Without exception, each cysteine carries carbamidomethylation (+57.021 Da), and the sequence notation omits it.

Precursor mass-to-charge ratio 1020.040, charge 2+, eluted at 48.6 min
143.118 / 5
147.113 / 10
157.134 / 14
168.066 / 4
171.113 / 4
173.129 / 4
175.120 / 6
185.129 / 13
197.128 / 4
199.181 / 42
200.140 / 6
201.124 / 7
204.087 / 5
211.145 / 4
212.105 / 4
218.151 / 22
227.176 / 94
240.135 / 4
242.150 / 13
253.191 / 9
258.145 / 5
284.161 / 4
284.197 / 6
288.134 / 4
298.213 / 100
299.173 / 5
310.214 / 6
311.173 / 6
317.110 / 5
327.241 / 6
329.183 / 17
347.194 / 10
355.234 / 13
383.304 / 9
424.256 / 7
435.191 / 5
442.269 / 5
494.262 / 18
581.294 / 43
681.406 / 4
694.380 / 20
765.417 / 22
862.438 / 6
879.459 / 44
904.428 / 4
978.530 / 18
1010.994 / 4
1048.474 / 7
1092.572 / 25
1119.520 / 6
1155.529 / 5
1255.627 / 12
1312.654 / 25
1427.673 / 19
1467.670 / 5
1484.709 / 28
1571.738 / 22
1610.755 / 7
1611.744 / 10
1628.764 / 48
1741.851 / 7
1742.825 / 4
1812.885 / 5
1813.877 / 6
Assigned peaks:
  147.113 y1
  218.151 y2
  347.194 y3
  494.262 y4
  581.294 y5
  694.380 y6
  765.417 y7
  879.459 y8
  978.530 y9
  1092.572 y10
  1255.627 y11
  1312.654 y12
  1427.673 y13
  1484.709 y14
  1571.738 y15
  1628.764 y16
  1741.851 y17
  1812.885 y18
  227.176 b2
  298.213 b3
  200.140 y2-H2O
  201.124 y2-NH3
  329.183 y3-H2O
  862.438 y8-NH3
  1467.670 y14-NH3
  1610.755 y16-H2O
  1611.744 y16-NH3
  199.181 a2
  143.118 internal-LG-CO
  157.134 internal-LA-CO
  171.113 internal-LG
  185.129 internal-LA
  240.135 internal-LGS-H2O
  242.150 internal-ALG
  258.145 internal-LGS
  299.173 internal-NAL
  317.110 internal-GSGN(+0.98)
  355.234 internal-LALG
  435.191 internal-SFEA
  1813.877 y18 iso1
Suggested sequence: LLALGSGN(+0.98)GYNVNALSFEAK
Est. probability: 99%
Alternative assignments: nothing close
Elemental formula: C91H143N23O30
Monoisotopic mass: 2038.0371 Da
Share of listed intensity explained: 86%
Backbone bonds with an ion: 18 of 19
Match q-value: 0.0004
Precursor neutral mass: 2038.065 Da
Order not fixed by the main ion series: none

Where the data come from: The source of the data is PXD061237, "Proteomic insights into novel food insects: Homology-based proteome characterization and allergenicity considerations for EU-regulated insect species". Sample details: material: dried whole insect powder. Proteolysis: trypsin. The peptides were measured on Q Exactive HF.